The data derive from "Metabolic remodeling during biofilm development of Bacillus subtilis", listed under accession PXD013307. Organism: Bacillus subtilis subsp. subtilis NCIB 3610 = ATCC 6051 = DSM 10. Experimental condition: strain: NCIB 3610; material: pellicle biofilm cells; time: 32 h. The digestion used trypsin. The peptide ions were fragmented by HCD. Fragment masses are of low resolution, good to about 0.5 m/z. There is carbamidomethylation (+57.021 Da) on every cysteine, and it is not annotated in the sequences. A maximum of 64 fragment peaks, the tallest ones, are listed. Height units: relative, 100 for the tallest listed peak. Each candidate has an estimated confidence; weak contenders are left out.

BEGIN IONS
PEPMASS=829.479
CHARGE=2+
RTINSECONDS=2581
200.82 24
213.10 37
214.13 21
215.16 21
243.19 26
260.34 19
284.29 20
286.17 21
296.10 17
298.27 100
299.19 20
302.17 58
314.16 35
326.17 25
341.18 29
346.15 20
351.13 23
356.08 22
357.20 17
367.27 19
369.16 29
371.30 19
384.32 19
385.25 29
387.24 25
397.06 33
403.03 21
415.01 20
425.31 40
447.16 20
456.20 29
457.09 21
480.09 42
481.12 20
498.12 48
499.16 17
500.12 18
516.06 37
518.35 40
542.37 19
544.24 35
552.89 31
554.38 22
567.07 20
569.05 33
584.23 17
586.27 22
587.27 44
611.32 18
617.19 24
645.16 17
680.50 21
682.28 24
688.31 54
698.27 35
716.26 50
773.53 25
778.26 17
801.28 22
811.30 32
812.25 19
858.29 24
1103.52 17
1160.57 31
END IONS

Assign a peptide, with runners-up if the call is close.
1. IALVTGGTSGIGLATAQK | 0.99

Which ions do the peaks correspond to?
b3 (298.27) | y3 (346.15) | a4 (369.16) | b4 (397.06) | y4 (447.16) | b5 (498.12) | b5 iso1 (499.16) | y5 (518.35) | a7 (584.23) | y7 (688.31) | y8 (801.28) | y9 (858.29) | y12 (1103.52) | y13 (1160.57)

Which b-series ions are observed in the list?
b3, b4 and b5.

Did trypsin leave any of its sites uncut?
No, none.

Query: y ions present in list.
y3, y4, y5, y7, y8, y9, y12 and y13.

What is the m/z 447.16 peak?
m/z 447.16 is identified as y4, representing the last 4 residues (TAQK), charge 1+.